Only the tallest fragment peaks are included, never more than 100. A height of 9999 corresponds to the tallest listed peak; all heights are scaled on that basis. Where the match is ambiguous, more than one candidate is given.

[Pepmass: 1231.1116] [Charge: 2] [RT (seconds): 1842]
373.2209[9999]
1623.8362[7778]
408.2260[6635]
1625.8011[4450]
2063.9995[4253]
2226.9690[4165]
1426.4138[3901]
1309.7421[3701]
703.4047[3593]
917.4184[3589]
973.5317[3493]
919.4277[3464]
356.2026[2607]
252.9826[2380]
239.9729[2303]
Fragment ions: 373.2209 y(3) +PTR; 917.4184 y(8); 1623.8362 y(15); 408.2260 int PPGGV
Call: MGNQPPGGVPGTQPLLPNSMDPTR
Confidence: tentative

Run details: Origin (species): Mus musculus. Digestion was done with trypsin. Measured on Q Exactive (HCD).